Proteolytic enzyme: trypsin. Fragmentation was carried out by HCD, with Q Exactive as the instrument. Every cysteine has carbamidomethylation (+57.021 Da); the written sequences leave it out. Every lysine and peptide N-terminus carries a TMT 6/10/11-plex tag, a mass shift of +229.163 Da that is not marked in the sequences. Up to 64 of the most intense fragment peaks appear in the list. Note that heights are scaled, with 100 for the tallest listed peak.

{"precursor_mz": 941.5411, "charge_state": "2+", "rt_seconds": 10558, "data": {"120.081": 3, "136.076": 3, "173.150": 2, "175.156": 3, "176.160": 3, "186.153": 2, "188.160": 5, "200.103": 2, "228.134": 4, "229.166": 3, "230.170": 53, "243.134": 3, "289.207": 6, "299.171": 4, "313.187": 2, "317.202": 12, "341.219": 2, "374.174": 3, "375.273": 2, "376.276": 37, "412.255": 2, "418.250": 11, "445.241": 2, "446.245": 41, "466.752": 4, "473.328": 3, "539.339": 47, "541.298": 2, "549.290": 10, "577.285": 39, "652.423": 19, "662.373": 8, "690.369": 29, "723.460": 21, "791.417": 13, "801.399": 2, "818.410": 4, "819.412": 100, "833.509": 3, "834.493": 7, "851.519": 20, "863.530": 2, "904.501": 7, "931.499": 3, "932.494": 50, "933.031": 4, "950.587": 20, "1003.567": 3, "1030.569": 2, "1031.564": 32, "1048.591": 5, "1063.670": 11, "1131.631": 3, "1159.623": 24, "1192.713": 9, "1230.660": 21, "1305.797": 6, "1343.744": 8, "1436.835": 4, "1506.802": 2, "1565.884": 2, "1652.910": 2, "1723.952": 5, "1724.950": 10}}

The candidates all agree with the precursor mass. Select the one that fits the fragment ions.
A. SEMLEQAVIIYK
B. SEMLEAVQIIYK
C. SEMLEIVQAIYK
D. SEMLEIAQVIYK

Answer: C

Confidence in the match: 0.99
Explained peaks: 376.276 = y(1), 539.339 = y(2), 652.423 = y(3), 723.460 = y(4), 851.519 = y(5), 950.587 = y(6), 1063.670 = y(7), 1192.713 = y(8), 1305.797 = y(9), 1436.835 = y(10), 1565.884 = y(11), 317.202 = b(1), 446.245 = b(2), 577.285 = b(3), 690.369 = b(4), 819.412 = b(5), 932.494 = b(6), 1031.564 = b(7), 1159.623 = b(8), 1230.660 = b(9), 1343.744 = b(10), 1506.802 = b(11), 834.493 = y(5)-NH3, 801.399 = b(5)-H2O, 289.207 = a(1), 418.250 = a(2), 549.290 = a(3), 662.373 = a(4), 791.417 = a(5), 904.501 = a(6), 1003.567 = a(7), 1131.631 = a(8), 933.031 = p-NH3 2+, 200.103 = internal QA, 228.134 = internal VQ, 243.134 = internal LE, 299.171 = internal VQA, 313.187 = internal QAI, 341.219 = internal IVQ, 374.174 = internal EML, 412.255 = internal IVQA, 136.076 = Imm-Y, 230.170 = tag ion